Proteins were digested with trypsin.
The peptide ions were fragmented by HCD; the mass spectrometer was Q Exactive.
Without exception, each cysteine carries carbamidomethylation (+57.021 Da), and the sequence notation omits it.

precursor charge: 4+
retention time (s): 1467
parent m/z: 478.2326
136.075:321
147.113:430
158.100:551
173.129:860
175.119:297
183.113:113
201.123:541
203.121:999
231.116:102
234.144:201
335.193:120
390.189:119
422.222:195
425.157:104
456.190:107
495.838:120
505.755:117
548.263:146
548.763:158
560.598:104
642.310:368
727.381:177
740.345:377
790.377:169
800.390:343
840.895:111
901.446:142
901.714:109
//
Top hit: MVTVAQREDTHGYSTSK (confidence 0.99)
Modifications: none
Chemical formula: C79H128N24O29S
Mass error: +0.7 ppm
Intensity explained: 65%
Cleavages seen: 8 of 16
Fragment assignments: a2 = 203.121, internal VT-CO = 173.129, internal VT = 201.123, y1 = 147.113, y13 2+ = 740.345, y6 = 642.310, Y immonium = 136.075, y2 = 234.144, y4 = 422.222, y3 = 335.193, y7 2+ = 390.189, internal VT-H2O = 183.113, y15 3+ = 560.598, b2 = 231.116